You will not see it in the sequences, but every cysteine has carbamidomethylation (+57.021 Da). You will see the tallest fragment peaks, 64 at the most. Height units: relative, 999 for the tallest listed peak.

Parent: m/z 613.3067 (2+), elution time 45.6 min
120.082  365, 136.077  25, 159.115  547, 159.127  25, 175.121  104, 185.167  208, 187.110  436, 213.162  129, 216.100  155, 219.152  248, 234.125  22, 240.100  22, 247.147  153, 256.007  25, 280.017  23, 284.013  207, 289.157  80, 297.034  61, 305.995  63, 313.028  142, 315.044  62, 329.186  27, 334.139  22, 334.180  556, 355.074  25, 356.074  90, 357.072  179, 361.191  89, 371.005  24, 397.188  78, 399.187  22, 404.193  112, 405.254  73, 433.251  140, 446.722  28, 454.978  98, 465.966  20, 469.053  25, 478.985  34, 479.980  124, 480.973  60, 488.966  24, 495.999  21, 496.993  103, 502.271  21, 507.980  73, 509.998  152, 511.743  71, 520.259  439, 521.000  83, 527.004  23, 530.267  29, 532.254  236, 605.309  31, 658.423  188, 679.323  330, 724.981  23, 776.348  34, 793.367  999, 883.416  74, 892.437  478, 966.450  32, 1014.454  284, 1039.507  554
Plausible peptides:
#1 SVFVNFQNDR: confident
Chemical formula: C54H80N16O17
Monoisotopic mass: 1224.5887 Da
Precursor error: +8.2 ppm
Share of listed intensity explained: 66%
Bond coverage: 7 of 9
Source protein: Ornithine decarboxylase antizyme 3 (OAZ3, Q9UMX2)
Location: 176-185
Neutral mass: 1224.599 Da
Residues whose order the peaks leave open: S1-V2, N8-D9
Marked peaks: y1 175.121, y3 404.193, y4 532.254, y5 679.323, y6 793.367, y6^2+ 397.188, y7 892.437, y7^2+ 446.722, y8 1039.507, y8^2+ 520.259, b2 187.110, b3 334.180, b4 433.251, y6-NH3 776.348, y8-NH3^2+ 511.743, b5-NH3 530.267, a2 159.115, a4 405.254, int VF-CO 219.152, int VF 247.147, int FVN 361.191, Imm-F 120.082

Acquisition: Sampled organism(s): Homo sapiens. Spectra were acquired by HCD fragmentation.